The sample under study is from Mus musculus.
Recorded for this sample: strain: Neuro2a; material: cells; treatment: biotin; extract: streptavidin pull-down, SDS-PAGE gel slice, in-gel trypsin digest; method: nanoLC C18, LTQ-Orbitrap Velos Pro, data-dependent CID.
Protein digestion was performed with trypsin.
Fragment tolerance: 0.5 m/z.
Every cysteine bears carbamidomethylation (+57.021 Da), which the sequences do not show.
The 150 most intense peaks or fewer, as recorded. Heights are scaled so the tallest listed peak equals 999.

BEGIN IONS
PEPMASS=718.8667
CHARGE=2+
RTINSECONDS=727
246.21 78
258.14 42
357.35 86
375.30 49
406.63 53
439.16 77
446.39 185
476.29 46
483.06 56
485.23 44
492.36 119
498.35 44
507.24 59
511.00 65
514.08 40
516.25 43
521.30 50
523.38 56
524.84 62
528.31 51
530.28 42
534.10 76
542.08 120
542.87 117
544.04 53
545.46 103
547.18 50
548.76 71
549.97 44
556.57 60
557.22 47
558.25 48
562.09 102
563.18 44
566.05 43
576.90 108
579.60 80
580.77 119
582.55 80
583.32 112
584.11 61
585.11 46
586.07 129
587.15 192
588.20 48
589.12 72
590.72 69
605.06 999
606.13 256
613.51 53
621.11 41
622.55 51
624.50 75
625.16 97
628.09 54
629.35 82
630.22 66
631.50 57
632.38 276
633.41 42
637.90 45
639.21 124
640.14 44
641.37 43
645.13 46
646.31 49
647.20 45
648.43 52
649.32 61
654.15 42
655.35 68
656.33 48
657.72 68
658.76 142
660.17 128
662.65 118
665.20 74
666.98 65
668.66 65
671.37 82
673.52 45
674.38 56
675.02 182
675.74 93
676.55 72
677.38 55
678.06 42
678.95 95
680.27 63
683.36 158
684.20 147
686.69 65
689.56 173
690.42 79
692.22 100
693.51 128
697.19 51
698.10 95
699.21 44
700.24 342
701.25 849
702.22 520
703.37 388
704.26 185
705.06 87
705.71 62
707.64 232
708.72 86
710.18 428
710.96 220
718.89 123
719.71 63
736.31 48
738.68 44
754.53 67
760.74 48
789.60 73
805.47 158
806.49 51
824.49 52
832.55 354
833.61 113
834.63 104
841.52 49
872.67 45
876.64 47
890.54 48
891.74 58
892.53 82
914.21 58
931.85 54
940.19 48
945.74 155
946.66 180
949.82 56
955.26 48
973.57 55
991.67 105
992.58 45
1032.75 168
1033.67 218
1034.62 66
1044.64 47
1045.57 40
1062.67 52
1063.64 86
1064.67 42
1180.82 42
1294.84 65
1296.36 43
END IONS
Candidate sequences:
#1 AADFSLEASVAEVK - 99%
Formula: C63H101N15O23; Calculated monoisotopic mass: 1435.7195 Da; Mass error: -0.4 ppm; Explained intensity: 28%; Cleavages seen: 11 of 13; Species: Mus musculus; Residues whose order the peaks leave open: E7-A8, V13-K14
Fragment matches:
b6	605.06
precursor-H2O++	710.18
y8	832.55
y6	632.38
b6 M+1	606.13
y4	446.39
y10	1032.75
b8	805.47
y13++	683.36
y9	945.74
b5	492.36
y8 M+1	833.61
b10	991.67
y5	545.46
y3-H2O	357.35
b9	892.53
y2	246.21
y12	1294.84
b10-H2O	973.57
b11	1062.67
b8 M+1	806.49
y3	375.30
b11-H2O	1044.64
b10 M+1	992.58
b3	258.14
y6 M+1	633.41